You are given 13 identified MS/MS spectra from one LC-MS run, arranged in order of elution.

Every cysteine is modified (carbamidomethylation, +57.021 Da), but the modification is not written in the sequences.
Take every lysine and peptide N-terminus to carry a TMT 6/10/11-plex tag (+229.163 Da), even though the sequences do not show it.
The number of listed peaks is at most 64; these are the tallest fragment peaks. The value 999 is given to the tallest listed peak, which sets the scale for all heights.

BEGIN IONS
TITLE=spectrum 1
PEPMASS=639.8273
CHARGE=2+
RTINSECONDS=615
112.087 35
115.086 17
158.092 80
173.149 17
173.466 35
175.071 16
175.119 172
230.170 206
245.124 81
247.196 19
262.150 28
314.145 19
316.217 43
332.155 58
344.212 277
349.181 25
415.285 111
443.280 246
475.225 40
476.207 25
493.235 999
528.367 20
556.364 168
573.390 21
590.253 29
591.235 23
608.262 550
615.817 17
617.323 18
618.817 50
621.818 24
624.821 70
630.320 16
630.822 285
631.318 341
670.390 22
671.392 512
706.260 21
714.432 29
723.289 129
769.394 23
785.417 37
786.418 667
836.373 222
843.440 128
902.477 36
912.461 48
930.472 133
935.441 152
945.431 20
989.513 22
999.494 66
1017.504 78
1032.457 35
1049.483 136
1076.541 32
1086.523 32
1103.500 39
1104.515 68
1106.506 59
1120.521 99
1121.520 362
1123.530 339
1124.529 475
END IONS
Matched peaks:
- 175.119: y1
- 262.150: y2
- 349.181: y3
- 493.235: y5
- 608.262: y6
- 723.289: y7
- 836.373: y8
- 935.441: y9
- 344.212: b1
- 443.280: b2
- 556.364: b3
- 671.392: b4
- 786.418: b5
- 843.440: b6
- 930.472: b7
- 1017.504: b8
- 158.092: y1-NH3
- 245.124: y2-NH3
- 332.155: y3-NH3
- 475.225: y5-H2O
- 476.207: y5-NH3
- 590.253: y6-H2O
- 591.235: y6-NH3
- 706.260: y7-NH3
- 769.394: b5-NH3
- 912.461: b7-H2O
- 999.494: b8-H2O
- 1086.523: b9-H2O
- 316.217: a1
- 415.285: a2
- 528.367: a3
- 902.477: a7
- 989.513: a8
- 630.822: p-H2O++
- 631.318: p-NH3++
- 175.071: SS internal
- 112.087: immonium R-NH3
- 230.170: whole tag
Best candidate: NVIDDGSSSR (prob. 99%)
Molecular formula: C48[13C]4H88N15[15N]O21
Monoisotopic mass: 1277.6414 Da
Taxon: Chaetomium thermophilum
Precursor neutral mass: 1277.640 Da
Order not fixed by the main ion series: none

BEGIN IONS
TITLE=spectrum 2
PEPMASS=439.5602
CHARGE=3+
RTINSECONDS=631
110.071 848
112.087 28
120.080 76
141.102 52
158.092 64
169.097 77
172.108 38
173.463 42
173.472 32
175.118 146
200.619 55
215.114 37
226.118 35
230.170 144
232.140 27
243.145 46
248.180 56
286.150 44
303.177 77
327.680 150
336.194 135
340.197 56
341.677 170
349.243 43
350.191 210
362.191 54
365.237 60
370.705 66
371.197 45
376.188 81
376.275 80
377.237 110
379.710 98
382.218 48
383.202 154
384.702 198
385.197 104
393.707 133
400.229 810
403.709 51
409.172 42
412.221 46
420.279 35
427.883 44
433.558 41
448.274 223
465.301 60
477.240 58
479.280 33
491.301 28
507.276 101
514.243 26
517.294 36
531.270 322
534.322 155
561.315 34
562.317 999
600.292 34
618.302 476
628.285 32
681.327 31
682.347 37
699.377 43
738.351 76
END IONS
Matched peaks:
- 175.118: y1
- 232.140: y2
- 303.177: y3
- 400.229: y4
- 200.619: y4++
- 531.270: y5
- 618.302: y6
- 377.237: b1
- 448.274: b2
- 562.317: b3
- 699.377: b4
- 350.191: b4++
- 393.707: b5++
- 158.092: y1-NH3
- 215.114: y2-NH3
- 286.150: y3-NH3
- 382.218: y4-H2O
- 383.202: y4-NH3
- 514.243: y5-NH3
- 600.292: y6-H2O
- 682.347: b4-NH3
- 341.677: b4-NH3++
- 384.702: b5-H2O++
- 385.197: b5-NH3++
- 349.243: a1
- 420.279: a2
- 534.322: a3
- 433.558: p-H2O+++
- 141.102: PA-CO internal
- 169.097: PA internal
- 226.118: PAG internal
- 110.071: immonium H
- 112.087: immonium R-NH3
- 120.080: immonium F
- 230.170: whole tag
Best candidate: FANHSMPAGR (prob. 99%)
Molecular formula: C54[13C]4H90N17[15N]O15S
Monoisotopic mass: 1315.6658 Da
Taxon: Chaetomium thermophilum
Precursor neutral mass: 1315.659 Da
Order not fixed by the main ion series: none

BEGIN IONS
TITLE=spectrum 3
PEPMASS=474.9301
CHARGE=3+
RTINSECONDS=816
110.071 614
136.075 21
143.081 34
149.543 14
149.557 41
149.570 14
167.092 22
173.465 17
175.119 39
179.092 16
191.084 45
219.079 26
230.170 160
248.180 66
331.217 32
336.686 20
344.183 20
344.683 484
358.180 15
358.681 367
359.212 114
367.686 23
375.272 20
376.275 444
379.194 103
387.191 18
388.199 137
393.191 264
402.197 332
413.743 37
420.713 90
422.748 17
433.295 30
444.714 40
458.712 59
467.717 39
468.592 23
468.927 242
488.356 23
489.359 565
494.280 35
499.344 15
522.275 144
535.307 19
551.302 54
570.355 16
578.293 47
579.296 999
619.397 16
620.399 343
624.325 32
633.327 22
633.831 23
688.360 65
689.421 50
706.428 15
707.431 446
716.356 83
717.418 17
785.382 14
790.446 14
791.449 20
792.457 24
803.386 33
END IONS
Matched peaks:
- 376.275: y1
- 489.359: y2
- 620.399: y3
- 707.431: y4
- 422.748: y5++
- 359.212: b1
- 522.275: b2
- 579.296: b3
- 716.356: b4
- 358.681: b4++
- 803.386: b5
- 402.197: b5++
- 467.717: b6++
- 689.421: y4-H2O
- 413.743: y5-H2O++
- 785.382: b5-H2O
- 393.191: b5-H2O++
- 458.712: b6-H2O++
- 331.217: a1
- 494.280: a2
- 551.302: a3
- 688.360: a4
- 468.927: p-H2O+++
- 191.084: SM-CO internal
- 219.079: SM internal
- 110.071: immonium H
- 136.075: immonium Y
- 230.170: whole tag
Best candidate: EYGHSMLK (prob. 99%)
Molecular formula: C58[13C]8H105N13[15N]2O17S
Monoisotopic mass: 1421.7743 Da
Taxon: Chaetomium thermophilum
Precursor neutral mass: 1421.768 Da
Order not fixed by the main ion series: none

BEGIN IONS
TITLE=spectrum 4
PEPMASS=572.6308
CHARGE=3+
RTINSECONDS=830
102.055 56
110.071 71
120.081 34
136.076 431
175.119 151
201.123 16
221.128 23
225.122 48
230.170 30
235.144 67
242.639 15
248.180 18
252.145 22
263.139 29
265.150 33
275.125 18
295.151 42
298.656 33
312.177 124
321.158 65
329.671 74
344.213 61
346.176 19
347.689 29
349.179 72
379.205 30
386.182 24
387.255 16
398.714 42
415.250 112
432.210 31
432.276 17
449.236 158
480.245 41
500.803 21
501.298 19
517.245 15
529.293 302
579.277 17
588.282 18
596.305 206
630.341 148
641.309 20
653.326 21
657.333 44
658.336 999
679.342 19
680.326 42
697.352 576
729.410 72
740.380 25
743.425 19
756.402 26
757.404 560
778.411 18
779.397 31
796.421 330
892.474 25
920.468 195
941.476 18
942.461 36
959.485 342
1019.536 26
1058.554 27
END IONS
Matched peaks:
- 175.119: y1
- 312.177: y2
- 449.236: y3
- 225.122: y3++
- 596.305: y4
- 298.656: y4++
- 697.352: y5
- 349.179: y5++
- 796.421: y6
- 398.714: y6++
- 959.485: y7
- 480.245: y7++
- 1058.554: y8
- 344.213: b1
- 415.250: b2
- 529.293: b3
- 658.336: b4
- 757.404: b5
- 920.468: b6
- 1019.536: b7
- 295.151: y2-NH3
- 432.210: y3-NH3
- 579.277: y4-NH3
- 679.342: y5-H2O
- 680.326: y5-NH3
- 778.411: y6-H2O
- 779.397: y6-NH3
- 941.476: y7-H2O
- 942.461: y7-NH3
- 641.309: b4-NH3
- 740.380: b5-NH3
- 387.255: a2
- 501.298: a3
- 630.341: a4
- 729.410: a5
- 892.474: a6
- 201.123: VT internal
- 235.144: VY-CO internal
- 263.139: VY internal
- 275.125: HH internal
- 386.182: TFH internal
- 102.055: immonium E
- 110.071: immonium H
- 120.081: immonium F
- 136.076: immonium Y
- 230.170: whole tag
Best candidate: NANEVYVTFHHR (prob. 99%)
Molecular formula: C74[13C]4H115N22[15N]O21
Monoisotopic mass: 1714.8742 Da
Taxon: Chaetomium thermophilum
Precursor neutral mass: 1714.871 Da
Order not fixed by the main ion series: none

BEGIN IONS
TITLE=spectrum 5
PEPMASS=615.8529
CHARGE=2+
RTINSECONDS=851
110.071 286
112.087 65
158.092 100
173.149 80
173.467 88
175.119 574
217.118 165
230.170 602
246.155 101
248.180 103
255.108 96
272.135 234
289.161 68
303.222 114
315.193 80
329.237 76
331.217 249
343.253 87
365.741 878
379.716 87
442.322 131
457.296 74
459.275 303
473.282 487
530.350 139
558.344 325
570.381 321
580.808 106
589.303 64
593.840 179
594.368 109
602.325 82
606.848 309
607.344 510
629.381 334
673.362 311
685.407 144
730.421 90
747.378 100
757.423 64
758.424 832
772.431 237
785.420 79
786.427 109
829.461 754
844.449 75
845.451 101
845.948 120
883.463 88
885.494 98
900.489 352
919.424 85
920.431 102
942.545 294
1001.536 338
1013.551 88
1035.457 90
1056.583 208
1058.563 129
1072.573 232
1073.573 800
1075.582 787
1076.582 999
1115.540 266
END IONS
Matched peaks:
- 175.119: y1
- 289.161: y2
- 473.282: y4
- 602.325: y5
- 673.362: y6
- 772.431: y7
- 900.489: y8
- 331.217: b1
- 459.275: b2
- 558.344: b3
- 629.381: b4
- 758.424: b5
- 829.461: b6
- 942.545: b7
- 1056.583: b8
- 158.092: y1-NH3
- 272.135: y2-NH3
- 883.463: y8-NH3
- 303.222: a1
- 530.350: a3
- 606.848: p-H2O++
- 607.344: p-NH3++
- 112.087: immonium R-NH3
- 230.170: whole tag
Best candidate: TQVAEALNR (prob. 99%)
Molecular formula: C49[13C]4H92N15[15N]O17
Monoisotopic mass: 1229.6931 Da
Taxon: Chaetomium thermophilum
Precursor neutral mass: 1229.691 Da
Order not fixed by the main ion series: none

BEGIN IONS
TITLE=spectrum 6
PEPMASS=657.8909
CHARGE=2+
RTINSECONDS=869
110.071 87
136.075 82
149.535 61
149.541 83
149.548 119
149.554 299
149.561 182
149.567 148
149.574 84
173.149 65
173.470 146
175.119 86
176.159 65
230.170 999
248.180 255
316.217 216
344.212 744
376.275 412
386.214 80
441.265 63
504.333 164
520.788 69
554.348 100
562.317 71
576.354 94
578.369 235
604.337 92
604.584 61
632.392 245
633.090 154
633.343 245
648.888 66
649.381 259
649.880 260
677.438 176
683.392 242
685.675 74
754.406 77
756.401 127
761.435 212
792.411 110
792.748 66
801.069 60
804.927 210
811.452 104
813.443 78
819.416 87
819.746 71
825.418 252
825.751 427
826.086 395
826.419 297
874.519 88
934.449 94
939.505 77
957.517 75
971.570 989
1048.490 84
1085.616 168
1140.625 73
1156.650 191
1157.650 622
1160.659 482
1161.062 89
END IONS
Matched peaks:
- 376.275: y1
- 504.333: y2
- 632.392: y3
- 761.435: y4
- 874.519: y5
- 971.570: y6
- 344.212: b1
- 441.265: b2
- 554.348: b3
- 683.392: b4
- 811.452: b5
- 939.505: b6
- 316.217: a1
- 648.888: p-H2O++
- 649.381: p-NH3++
- 230.170: whole tag
- 649.880: p-NH3++ isotope
Best candidate: NPLEQQK (prob. 99%)
Molecular formula: C52[13C]8H101N13[15N]2O17
Monoisotopic mass: 1313.7709 Da
Taxon: Chaetomium thermophilum
Precursor neutral mass: 1313.767 Da
Order not fixed by the main ion series: none

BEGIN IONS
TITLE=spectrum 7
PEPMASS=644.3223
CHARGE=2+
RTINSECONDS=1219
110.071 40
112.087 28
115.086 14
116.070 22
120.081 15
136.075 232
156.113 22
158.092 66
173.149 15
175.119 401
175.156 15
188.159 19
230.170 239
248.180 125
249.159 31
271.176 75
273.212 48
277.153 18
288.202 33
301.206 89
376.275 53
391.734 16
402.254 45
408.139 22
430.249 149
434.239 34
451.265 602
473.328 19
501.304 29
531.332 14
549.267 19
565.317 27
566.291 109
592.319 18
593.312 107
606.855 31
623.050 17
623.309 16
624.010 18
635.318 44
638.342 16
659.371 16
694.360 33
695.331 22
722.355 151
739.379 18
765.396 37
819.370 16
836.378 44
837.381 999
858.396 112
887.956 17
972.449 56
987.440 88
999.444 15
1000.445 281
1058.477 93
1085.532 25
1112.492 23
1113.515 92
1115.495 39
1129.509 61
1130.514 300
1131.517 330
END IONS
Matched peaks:
- 175.119: y1
- 288.202: y2
- 451.265: y3
- 566.291: y4
- 695.331: y5
- 858.396: y6
- 987.440: y7
- 301.206: b1
- 430.249: b2
- 593.312: b3
- 722.355: b4
- 837.381: b5
- 1000.445: b6
- 158.092: y1-NH3
- 271.176: y2-NH3
- 434.239: y3-NH3
- 549.267: y4-NH3
- 819.370: b5-H2O
- 273.212: a1
- 402.254: a2
- 565.317: a3
- 694.360: a4
- 972.449: a6
- 635.318: p-H2O++
- 249.159: YL-CO internal
- 277.153: YL internal
- 408.139: YED internal
- 112.087: immonium R-NH3
- 136.075: immonium Y
- 230.170: whole tag
Best candidate: AEYEDYLR (prob. 99%)
Molecular formula: C55[13C]4H87N12[15N]O19
Monoisotopic mass: 1286.6346 Da
Taxon: Chaetomium thermophilum
Precursor neutral mass: 1286.630 Da
Order not fixed by the main ion series: none

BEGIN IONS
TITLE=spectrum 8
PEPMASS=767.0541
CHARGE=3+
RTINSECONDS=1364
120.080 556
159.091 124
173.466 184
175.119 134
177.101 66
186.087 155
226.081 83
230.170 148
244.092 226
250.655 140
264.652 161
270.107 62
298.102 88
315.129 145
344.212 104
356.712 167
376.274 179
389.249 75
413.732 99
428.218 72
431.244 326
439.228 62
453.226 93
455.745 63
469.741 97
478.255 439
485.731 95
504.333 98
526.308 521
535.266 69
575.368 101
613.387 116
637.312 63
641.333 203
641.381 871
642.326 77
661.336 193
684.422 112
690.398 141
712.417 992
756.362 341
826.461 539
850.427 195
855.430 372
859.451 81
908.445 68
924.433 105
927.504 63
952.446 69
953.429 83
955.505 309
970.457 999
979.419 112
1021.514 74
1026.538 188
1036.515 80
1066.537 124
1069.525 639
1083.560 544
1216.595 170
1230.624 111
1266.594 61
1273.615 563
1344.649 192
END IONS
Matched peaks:
- 175.119: y1
- 389.249: y3
- 526.308: y4
- 641.333: y5
- 756.362: y6
- 855.430: y7
- 428.218: y7++
- 970.457: y8
- 485.731: y8++
- 1069.525: y9
- 535.266: y9++
- 1216.595: y10
- 1273.615: y11
- 637.312: y11++
- 1344.649: y12
- 344.212: b1
- 431.244: b2
- 641.381: b4
- 712.417: b5
- 826.461: b6
- 955.505: b7
- 1026.538: b8
- 1083.560: b9
- 1230.624: b10
- 952.446: y8-H2O
- 953.429: y8-NH3
- 1066.537: b9-NH3
- 613.387: a4
- 684.422: a5
- 927.504: a7
- 186.087: AN internal
- 226.081: NE-H2O internal
- 244.092: NE internal
- 315.129: ANE internal
- 120.080: immonium F
- 230.170: whole tag
Best candidate: NSPLANEAGFVDVDDHTLR (prob. 99%)
Molecular formula: C96[13C]4H156N27[15N]O34
Monoisotopic mass: 2298.1443 Da
Taxon: Chaetomium thermophilum
Precursor neutral mass: 2298.140 Da
Order not fixed by the main ion series: P3-L4, T17-L18

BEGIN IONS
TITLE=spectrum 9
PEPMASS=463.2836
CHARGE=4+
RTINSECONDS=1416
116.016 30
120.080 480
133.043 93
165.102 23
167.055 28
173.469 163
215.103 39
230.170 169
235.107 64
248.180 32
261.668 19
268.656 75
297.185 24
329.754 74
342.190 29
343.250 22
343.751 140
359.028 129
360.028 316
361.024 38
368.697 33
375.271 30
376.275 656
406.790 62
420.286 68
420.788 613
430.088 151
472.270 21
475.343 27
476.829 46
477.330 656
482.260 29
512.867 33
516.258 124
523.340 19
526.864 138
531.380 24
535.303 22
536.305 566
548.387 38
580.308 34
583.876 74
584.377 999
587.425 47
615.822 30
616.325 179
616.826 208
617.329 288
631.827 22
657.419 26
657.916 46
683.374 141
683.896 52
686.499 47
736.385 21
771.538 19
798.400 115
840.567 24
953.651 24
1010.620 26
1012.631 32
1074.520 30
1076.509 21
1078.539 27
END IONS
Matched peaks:
- 376.275: y1
- 536.305: y2
- 268.656: y2++
- 683.374: y3
- 342.190: y3++
- 798.400: y4
- 587.425: b1
- 686.499: b2
- 343.751: b2++
- 840.567: b4
- 420.788: b4++
- 953.651: b5
- 477.330: b5++
- 526.864: b6++
- 584.377: b7++
- 657.916: b8++
- 215.103: VD internal
- 482.260: PGIVD internal
- 120.080: immonium F
- 133.043: immonium C(cam)
- 230.170: whole tag
Best candidate: KVPGIVDFCK (prob. 99%)
Molecular formula: C77[13C]12H147N16[15N]3O20S
Monoisotopic mass: 1849.1104 Da
Taxon: Chaetomium thermophilum
Precursor neutral mass: 1849.105 Da
Order not fixed by the main ion series: P3-G4

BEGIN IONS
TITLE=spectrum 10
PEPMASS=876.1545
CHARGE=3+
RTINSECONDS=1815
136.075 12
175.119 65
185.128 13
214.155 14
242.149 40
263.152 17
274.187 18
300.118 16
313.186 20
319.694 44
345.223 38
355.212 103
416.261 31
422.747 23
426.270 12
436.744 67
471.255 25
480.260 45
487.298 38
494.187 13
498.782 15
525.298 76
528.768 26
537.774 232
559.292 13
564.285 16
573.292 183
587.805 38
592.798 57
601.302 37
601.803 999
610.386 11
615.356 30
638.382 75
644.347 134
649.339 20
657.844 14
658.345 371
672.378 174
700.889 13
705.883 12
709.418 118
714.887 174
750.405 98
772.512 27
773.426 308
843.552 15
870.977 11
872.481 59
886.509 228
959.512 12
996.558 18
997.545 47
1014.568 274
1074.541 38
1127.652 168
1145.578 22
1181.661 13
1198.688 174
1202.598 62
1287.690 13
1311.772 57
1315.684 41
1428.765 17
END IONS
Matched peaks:
- 175.119: y1
- 274.187: y2
- 345.223: y3
- 416.261: y4
- 487.298: y5
- 615.356: y6
- 672.378: y7
- 773.426: y8
- 886.509: y9
- 1014.568: y10
- 1127.652: y11
- 1198.688: y12
- 1311.772: y13
- 525.298: b3
- 263.152: b3++
- 638.382: b4
- 319.694: b4++
- 709.418: b5
- 355.212: b5++
- 872.481: b6
- 436.744: b6++
- 959.512: b7
- 480.260: b7++
- 1074.541: b8
- 537.774: b8++
- 1145.578: b9
- 573.292: b9++
- 1202.598: b10
- 601.803: b10++
- 1315.684: b11
- 658.345: b11++
- 1428.765: b12
- 714.887: b12++
- 750.405: b13++
- 870.977: b15++
- 996.558: y10-H2O
- 997.545: y10-NH3
- 498.782: y10-H2O++
- 1181.661: y12-NH3
- 471.255: b7-H2O++
- 528.768: b8-H2O++
- 564.285: b9-H2O++
- 592.798: b10-H2O++
- 649.339: b11-H2O++
- 705.883: b12-H2O++
- 610.386: a4
- 1287.690: a11
- 185.128: LA internal
- 214.155: IQ-CO internal
- 242.149: IQ internal
- 313.186: AIQ internal
- 426.270: LAIQ internal
- 136.075: immonium Y
Best candidate: ASHLAYSDAGLLAIQITGQAAAVR (prob. 99%)
Molecular formula: C113[13C]4H193N32[15N]O35
Monoisotopic mass: 2625.4441 Da
Taxon: Chaetomium thermophilum
Precursor neutral mass: 2625.442 Da
Order not fixed by the main ion series: A1-H3

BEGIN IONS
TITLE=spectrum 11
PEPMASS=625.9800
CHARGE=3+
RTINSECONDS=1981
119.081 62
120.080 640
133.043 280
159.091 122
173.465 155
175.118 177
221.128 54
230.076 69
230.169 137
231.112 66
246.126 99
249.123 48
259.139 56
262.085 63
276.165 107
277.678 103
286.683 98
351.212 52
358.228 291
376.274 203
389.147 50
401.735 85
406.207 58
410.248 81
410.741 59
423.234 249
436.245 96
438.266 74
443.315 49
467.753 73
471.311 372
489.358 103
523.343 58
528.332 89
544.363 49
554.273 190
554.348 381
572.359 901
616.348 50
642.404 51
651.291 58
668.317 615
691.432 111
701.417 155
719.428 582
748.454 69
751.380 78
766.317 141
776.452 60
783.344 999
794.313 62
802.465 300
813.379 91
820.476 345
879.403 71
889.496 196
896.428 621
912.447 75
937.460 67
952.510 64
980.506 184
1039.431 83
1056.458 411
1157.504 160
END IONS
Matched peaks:
- 175.118: y1
- 276.165: y2
- 423.234: y3
- 554.273: y4
- 668.317: y5
- 783.344: y6
- 896.428: y7
- 1056.458: y8
- 1157.504: y9
- 358.228: b1
- 471.311: b2
- 572.359: b3
- 719.428: b4
- 820.476: b5
- 980.506: b6
- 259.139: y2-NH3
- 406.207: y3-NH3
- 651.291: y5-NH3
- 766.317: y6-NH3
- 879.403: y7-NH3
- 1039.431: y8-NH3
- 554.348: b3-H2O
- 701.417: b4-H2O
- 802.465: b5-H2O
- 443.315: a2
- 544.363: a3
- 691.432: a4
- 952.510: a6
- 221.128: TF-CO internal
- 230.076: DN internal
- 231.112: TF-H2O internal
- 249.123: TF internal
- 262.085: TC internal
- 389.147: CLD internal
- 120.080: immonium F
- 133.043: immonium C(cam)
- 230.169: whole tag
Best candidate: QLTFTCLDNMFTR (prob. 99%)
Molecular formula: C79[13C]4H131N20[15N]O24S2
Monoisotopic mass: 1874.9222 Da
Taxon: Chaetomium thermophilum
Precursor neutral mass: 1874.918 Da
Order not fixed by the main ion series: none

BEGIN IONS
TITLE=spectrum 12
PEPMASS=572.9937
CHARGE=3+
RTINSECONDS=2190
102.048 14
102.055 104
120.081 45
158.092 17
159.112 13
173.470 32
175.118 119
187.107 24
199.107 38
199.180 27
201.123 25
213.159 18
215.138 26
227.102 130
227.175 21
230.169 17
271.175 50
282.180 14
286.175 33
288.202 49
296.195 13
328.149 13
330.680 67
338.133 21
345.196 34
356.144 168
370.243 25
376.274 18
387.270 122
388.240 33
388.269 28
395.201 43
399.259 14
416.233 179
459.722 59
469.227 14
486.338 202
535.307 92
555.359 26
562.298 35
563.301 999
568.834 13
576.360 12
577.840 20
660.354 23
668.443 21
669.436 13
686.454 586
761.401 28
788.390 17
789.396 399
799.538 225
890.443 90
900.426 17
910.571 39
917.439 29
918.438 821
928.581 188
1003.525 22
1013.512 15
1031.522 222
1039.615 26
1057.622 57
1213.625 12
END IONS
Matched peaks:
- 175.118: y1
- 288.202: y2
- 387.270: y3
- 486.338: y4
- 686.454: y6
- 799.538: y7
- 928.581: y8
- 1057.622: y9
- 577.840: y10++
- 345.196: b1
- 416.233: b2
- 563.301: b3
- 660.354: b4
- 789.396: b5
- 918.438: b6
- 1031.522: b7
- 158.092: y1-NH3
- 271.175: y2-NH3
- 370.243: y3-NH3
- 555.359: y5-H2O
- 668.443: y6-H2O
- 910.571: y8-H2O
- 1039.615: y9-H2O
- 568.834: y10-H2O++
- 900.426: b6-H2O
- 1013.512: b7-H2O
- 1213.625: b9-H2O
- 388.240: a2
- 535.307: a3
- 761.401: a5
- 890.443: a6
- 1003.525: a7
- 159.112: SV-CO internal
- 187.107: SV internal
- 199.107: PE-CO internal
- 199.180: LL-CO internal
- 201.123: LS internal
- 213.159: VL internal
- 227.102: PE internal
- 227.175: LL internal
- 286.175: SVV internal
- 338.133: PEE-H2O internal
- 356.144: PEE internal
- 399.259: LSVV internal
- 469.227: PEEL internal
- 102.055: immonium E
- 120.081: immonium F
- 230.169: whole tag
Best candidate: DAFPEELLSVVLR (prob. 99%)
Molecular formula: C76[13C]4H130N17[15N]O23
Monoisotopic mass: 1715.9661 Da
Taxon: Chaetomium thermophilum
Precursor neutral mass: 1715.959 Da
Order not fixed by the main ion series: L8-S9

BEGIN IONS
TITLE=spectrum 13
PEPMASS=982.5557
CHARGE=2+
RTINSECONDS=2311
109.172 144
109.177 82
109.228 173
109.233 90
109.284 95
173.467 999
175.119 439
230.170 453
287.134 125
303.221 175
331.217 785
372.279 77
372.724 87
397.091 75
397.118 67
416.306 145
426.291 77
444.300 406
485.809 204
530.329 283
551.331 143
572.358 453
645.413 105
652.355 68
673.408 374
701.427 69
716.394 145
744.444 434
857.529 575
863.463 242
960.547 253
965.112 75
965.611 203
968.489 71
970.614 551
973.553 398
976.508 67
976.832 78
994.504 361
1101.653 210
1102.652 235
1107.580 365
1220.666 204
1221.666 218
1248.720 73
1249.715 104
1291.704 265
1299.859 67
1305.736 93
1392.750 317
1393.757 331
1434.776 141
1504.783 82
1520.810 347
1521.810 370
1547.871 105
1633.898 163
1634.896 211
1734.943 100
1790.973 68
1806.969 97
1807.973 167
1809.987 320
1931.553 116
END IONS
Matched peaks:
- 175.119: y1
- 530.329: y4
- 716.394: y6
- 863.463: y7
- 994.504: y8
- 1107.580: y9
- 1220.666: y10
- 1291.704: y11
- 1392.750: y12
- 1520.810: y13
- 1633.898: y14
- 331.217: b1
- 444.300: b2
- 572.358: b3
- 673.408: b4
- 744.444: b5
- 857.529: b6
- 970.614: b7
- 1101.653: b8
- 1248.720: b9
- 1305.736: b10
- 1434.776: b11
- 1547.871: b12
- 287.134: y2-NH3
- 426.291: b2-H2O
- 303.221: a1
- 416.306: a2
- 645.413: a4
- 973.553: p-H2O++
- 230.170: whole tag
- 1102.652: b8 isotope
- 1221.666: y10 isotope
- 1249.715: b9 isotope
- 1393.757: y12 isotope
- 1521.810: y13 isotope
- 1634.896: y14 isotope
Best candidate: TIQTALLMFGELIER (prob. 99%)
Molecular formula: C86[13C]4H151N20[15N]O25S
Monoisotopic mass: 1963.1015 Da
Taxon: Chaetomium thermophilum
Precursor neutral mass: 1963.097 Da
Order not fixed by the main ion series: I13-E14

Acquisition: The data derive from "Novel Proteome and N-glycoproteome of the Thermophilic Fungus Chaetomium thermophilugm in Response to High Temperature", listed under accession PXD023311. Sample: Thermochaetoides thermophila. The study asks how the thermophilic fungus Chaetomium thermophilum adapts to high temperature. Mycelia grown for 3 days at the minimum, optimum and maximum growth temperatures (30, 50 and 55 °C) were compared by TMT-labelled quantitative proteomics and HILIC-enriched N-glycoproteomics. Conditions of this sample: strain: CGMCC 3.17990; material: mycelium; medium: CCM medium; time: 3 days growth; temperature: 30, 50 and 55 °C mixed in one TMT set; fraction: 5. Peptides were produced with trypsin as the protease. Instrument: Q Exactive Plus (fragmentation by HCD).